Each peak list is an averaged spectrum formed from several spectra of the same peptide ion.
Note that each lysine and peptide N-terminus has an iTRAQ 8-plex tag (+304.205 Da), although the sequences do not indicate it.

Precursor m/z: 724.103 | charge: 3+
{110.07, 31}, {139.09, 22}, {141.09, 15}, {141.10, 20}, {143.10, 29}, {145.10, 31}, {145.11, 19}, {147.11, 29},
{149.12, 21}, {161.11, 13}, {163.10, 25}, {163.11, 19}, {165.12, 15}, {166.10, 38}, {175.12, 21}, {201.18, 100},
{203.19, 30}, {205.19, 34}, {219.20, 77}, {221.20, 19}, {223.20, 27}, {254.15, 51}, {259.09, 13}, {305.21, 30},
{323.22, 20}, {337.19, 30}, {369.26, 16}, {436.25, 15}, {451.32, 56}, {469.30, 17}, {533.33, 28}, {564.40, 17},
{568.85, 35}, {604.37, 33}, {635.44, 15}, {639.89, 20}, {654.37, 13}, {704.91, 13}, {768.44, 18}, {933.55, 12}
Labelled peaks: y1+ +K 451.32, y2+ +L 564.40, y3+ +A 635.44, b1++ +K 369.26, b3++ +AE 469.30, b4++ +Q 533.33, b5++ +A 568.85, b6++ +A 604.37, b7++ +A 639.89, b9++ +EQ 768.44, cleaved tag 305.21
ID: KAEQAAAEQALK (prob. 0.99)
Modified residues: only the fixed ones | Calculated mass: 2169.2885 Da | Explained intensity: 26% | Backbone bonds with an ion: 9 of 11 | Residues the ladder does not order: A2-E3, E8-Q9

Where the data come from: The material is from Escherichia coli. Spectra were acquired by HCD fragmentation.